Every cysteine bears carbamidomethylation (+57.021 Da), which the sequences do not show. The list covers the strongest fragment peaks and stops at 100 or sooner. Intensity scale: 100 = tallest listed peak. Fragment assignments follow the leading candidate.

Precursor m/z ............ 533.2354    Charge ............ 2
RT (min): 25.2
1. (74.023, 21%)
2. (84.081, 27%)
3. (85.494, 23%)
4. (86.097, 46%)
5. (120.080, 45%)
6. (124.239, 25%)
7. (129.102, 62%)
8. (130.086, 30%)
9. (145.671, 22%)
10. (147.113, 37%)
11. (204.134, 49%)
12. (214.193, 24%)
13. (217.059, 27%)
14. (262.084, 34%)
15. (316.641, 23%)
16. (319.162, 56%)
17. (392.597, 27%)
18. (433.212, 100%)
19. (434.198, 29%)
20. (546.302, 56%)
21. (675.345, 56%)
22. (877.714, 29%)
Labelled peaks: 433.212 y(4) | 546.302 y(5) | 675.345 y(6) | 262.084 b(2) | 86.097 Imm-L/I
Peptide candidates:
* M[+15.9949]NEELGSNR: 99%
Formula: C40H68N14O18S | Precursor error: +0.5 ppm | Share of listed intensity explained: 34% | Cleavages seen: 4 of 8 | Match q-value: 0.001 | Protein match: Peptidase T (pepT, Q04KS5) | Protein's organism: Streptococcus pneumoniae | Stretches of unproven order: M1-N2, G6-R9

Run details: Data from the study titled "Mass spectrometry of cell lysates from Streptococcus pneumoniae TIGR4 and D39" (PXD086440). Organisms in this study: Streptococcus pneumoniae TIGR4 and Streptococcus pneumoniae D39. The sample: strain: D39; genotype: wild type; material: cell lysate; extract: size-exclusion fractions 4-5, >10 kDa, SDS-PAGE band. Digestion: trypsin. Spectra were acquired on Q Exactive HF.